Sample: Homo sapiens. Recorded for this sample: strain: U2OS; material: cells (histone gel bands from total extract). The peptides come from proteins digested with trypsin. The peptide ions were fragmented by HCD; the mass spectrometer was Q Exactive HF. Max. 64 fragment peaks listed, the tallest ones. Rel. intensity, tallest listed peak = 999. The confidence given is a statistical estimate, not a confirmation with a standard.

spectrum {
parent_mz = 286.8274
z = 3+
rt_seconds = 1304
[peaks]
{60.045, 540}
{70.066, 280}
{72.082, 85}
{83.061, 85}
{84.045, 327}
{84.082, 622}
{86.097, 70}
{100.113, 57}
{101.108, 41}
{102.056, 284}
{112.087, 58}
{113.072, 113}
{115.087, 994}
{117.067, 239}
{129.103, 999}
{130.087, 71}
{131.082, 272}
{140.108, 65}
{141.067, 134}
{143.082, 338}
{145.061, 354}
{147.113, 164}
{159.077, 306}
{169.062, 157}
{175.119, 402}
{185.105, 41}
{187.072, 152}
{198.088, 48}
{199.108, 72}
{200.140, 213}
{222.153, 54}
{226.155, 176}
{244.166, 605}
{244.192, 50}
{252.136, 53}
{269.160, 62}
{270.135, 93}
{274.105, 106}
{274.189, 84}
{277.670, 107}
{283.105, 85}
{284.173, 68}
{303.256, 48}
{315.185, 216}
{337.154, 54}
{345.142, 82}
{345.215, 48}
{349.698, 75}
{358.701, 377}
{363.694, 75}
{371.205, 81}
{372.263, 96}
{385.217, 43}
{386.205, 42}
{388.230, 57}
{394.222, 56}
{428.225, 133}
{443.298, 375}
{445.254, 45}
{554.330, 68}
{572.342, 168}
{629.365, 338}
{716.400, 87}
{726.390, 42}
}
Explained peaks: 147.11 (y1 +K), 244.17 (y2 +P), 372.26 (y3 +K), 443.30 (y4 +A), 222.15 (y4^2), 572.34 (y5 +E), 629.37 (y6 +G), 315.19 (y6^2), 716.40 (y7 +S), 358.70 (y7^2), 394.22 (y8^2 +A), 143.08 (b2 +AA), 129.10 (y1-18), 130.09 (y1-17), 226.16 (y2-18), 554.33 (y5-18), 277.67 (y5-18^2), 349.70 (y7-18^2), 385.22 (y8-18^2), 115.09 (a2), 274.11 (SGE internal), 345.14 (ASGE internal), 386.21 (GEAK internal), 60.05 (immonium S), 70.07 (immonium P), 84.05 (immonium E-18), 84.08 (immonium K-17), 101.11 (immonium K), 102.06 (immonium E)
Candidate: AASGEAKPK 99%
Modified residues: none
Mass error: -0.4 ppm
Cleavages seen: 8 of 8
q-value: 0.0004
Neutral mass: 857.460 Da
Order taken from the database: none